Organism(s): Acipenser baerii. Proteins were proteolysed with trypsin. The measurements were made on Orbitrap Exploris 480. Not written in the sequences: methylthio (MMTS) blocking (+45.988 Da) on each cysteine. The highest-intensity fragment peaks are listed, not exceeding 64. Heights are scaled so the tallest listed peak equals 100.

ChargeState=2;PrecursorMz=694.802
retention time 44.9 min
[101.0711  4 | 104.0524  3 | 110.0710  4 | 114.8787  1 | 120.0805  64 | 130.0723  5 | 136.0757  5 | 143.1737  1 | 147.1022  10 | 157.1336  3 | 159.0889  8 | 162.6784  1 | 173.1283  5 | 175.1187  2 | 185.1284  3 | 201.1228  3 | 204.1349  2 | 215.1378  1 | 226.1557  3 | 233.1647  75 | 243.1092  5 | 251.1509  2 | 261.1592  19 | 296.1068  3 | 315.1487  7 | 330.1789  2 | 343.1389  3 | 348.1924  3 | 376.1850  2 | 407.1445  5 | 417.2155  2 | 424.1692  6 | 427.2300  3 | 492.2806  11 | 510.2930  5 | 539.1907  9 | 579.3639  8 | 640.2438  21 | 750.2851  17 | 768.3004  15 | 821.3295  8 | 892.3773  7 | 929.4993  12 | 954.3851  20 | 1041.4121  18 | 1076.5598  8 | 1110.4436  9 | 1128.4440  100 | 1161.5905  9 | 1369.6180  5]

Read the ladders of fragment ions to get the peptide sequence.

With m/z 694.802 and charge 2+, the precursor has a neutral mass of 1387.589 Da.

y ions: C-terminus first, starting mass water plus a proton (19.018):
y2 296.1068: +277.0890 = possibly C(+45.99) + K, or N + Y
y3 424.1692: +128.0624 = Q
y4 539.1907: +115.0215 = D
y5 640.2438: +101.0531 = T
y6 768.3004: +128.0566 = Q
y7 954.3851: +186.0847 = W
y8 1041.4121: +87.0270 = S
y9 1128.4440: +87.0319 = S
The whole peptide (MH+) lies 260.15 above the last y ion, matching possibly F + L/I

b series, N-terminal residue first, counted from a proton (1.007):
b2 261.1592: +260.1519 = possibly F + L/I
b3 348.1924: +87.0332 = S

Sequence with mass gaps: <260.1519>SSWQTDQ<277.0890>.

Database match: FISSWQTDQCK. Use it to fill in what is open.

The gap of 260.1519 is FI, calculated 260.152.
The gap of 277.0890 is C[Methylthio]K, calculated 277.092.
Total: 1387.590 Da calculated, 1387.589 Da from the precursor.

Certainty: secure
Assigned peaks:
296.1068: y2
424.1692: y3
539.1907: y4
640.2438: y5
768.3004: y6
954.3851: y7
1041.4121: y8
1128.4440: y9
261.1592: b2
348.1924: b3
407.1445: y3-NH3
750.2851: y6-H2O
1110.4436: y9-H2O
330.1789: b3-H2O
417.2155: b4-H2O
233.1647: a2
173.1283: int(IS-CO)
201.1228: int(IS)
101.0711: imm(Q)
120.0805: imm(F)
159.0889: imm(W)